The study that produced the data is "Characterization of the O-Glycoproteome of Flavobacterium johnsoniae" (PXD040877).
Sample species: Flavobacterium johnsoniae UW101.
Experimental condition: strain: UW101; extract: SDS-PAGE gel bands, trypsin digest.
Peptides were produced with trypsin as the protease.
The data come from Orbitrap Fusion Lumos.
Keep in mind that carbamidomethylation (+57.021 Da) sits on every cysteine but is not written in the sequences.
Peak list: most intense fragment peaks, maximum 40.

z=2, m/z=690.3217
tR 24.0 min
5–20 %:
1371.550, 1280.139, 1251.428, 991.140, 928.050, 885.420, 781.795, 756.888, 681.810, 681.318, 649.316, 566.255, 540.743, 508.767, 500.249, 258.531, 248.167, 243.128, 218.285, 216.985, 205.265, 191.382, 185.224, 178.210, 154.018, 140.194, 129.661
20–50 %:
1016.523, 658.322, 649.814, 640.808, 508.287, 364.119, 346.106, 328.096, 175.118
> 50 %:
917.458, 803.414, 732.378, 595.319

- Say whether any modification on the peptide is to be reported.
  Yes. On the peptide: oxidation on M3.

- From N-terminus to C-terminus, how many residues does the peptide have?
  A total of 12 residues.

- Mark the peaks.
  y1 at 175.118, b3-H2O at 346.106, b3 at 364.119, y9-NH3^2+ at 500.249, y4 at 508.287, y9^2+ at 508.767, y5 at 595.319, p-CH4SO^2+ at 658.322, p-H2O^2+ at 681.318, p-NH3^2+ at 681.810, y6 at 732.378, y7 at 803.414, y8 at 917.458, y9 at 1016.523

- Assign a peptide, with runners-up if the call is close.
  ESM(ox)VNAHSYGIR (prob. 0.99)

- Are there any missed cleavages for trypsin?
  No.